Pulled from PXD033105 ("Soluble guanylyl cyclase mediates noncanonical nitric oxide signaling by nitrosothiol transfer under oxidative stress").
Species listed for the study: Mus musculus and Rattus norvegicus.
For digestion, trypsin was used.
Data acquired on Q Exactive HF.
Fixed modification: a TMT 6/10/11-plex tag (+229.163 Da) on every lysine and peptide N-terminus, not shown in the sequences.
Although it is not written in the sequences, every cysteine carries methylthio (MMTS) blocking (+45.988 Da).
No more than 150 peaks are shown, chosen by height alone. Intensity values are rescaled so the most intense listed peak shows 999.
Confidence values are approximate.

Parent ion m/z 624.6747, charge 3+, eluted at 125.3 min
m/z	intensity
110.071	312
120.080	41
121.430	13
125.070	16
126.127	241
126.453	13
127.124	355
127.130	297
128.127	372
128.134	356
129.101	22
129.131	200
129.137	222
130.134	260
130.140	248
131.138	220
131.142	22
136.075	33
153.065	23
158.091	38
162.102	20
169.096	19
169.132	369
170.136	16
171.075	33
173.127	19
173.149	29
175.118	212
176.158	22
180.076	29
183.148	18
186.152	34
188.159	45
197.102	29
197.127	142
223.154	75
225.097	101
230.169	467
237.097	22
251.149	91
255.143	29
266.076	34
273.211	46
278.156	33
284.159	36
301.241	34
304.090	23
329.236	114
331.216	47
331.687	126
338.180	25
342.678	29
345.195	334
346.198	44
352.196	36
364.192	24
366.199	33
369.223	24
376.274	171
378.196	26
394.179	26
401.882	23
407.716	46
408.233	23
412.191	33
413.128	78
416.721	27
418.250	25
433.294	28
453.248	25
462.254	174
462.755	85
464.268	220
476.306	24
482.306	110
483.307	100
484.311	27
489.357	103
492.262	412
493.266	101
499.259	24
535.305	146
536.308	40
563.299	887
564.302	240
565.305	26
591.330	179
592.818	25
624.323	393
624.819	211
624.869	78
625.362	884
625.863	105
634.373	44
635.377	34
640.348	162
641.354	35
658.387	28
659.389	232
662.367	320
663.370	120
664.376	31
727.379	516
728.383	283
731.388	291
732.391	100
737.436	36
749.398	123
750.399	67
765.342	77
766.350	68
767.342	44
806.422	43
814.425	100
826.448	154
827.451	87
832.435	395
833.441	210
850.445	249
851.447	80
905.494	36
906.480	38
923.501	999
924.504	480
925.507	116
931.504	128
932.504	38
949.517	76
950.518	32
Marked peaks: 175.118 y1 +R, 640.348 y6, 727.379 y7 +S, 364.192 y7²⁺, 826.448 y8 +V, 923.501 y9 +P, 462.254 y9²⁺, 345.195 b1 +D, 492.262 b2 +F, 563.299 b3 +A, 662.367 b4 +V, 749.398 b5 +S, 850.445 b6 +T, 949.517 b7 +V, 158.091 y1-NH3, 408.233 y3-NH3, 905.494 y9-H2O, 906.480 y9-NH3, 453.248 y9-H2O²⁺, 731.388 b5-H2O, 832.435 b6-H2O, 931.504 b7-H2O, 464.268 a2, 535.305 a3, 634.373 a4, 169.132 int(VP-CO), 197.102 int(SH-CO), 197.127 int(VP), 223.154 int(HL-CO), 225.097 int(SH), 251.149 int(HL), 284.159 int(PVS), 338.180 int(SHL), 110.071 immonium H, 120.080 immonium F, 230.169 whole tag, 126.127 reporter, 127.124 reporter, 127.130 reporter, 128.127 reporter, 128.134 reporter, 129.131 reporter, 129.137 reporter, 130.134 reporter, 130.140 reporter, 131.138 reporter, 131.142 reporter, 170.136 int(VP-CO) M+1, 346.198 b1 M+1, 462.755 y9²⁺ M+1, 493.266 b2 M+1, 536.308 a3 M+1, 564.302 b3 M+1, 565.305 b3 M+2, 635.377 a4 M+1, 641.354 y6 M+1, 663.370 b4 M+1, 664.376 b4 M+2, 728.383 y7 M+1, 732.391 b5-H2O M+1, 750.399 b5 M+1, 827.451 y8 M+1, 833.441 b6-H2O M+1, 851.447 b6 M+1, 924.504 y9 M+1, 925.507 y9 M+2, 932.504 b7-H2O M+1, 950.518 b7 M+1
Top hit: DFAVSTVPVSGASHLR
ID confidence: secure, 99%
Mods: only the fixed ones; Molecular formula: C80[13C]4H135N22[15N]O25; Monoisotopic mass: 1871.0104 Da; Mass error: -4.3 ppm; Matched intensity: 74%; Backbone bonds with an ion: 11 of 15; Protein match: Putative hydrolase DDAH2 (Ddah2, Q6MG60); Protein positions: 158-173; Taxon: Rattus norvegicus; Neutral mass: 1871.002 Da; Residues the ladder does not order: G11-L15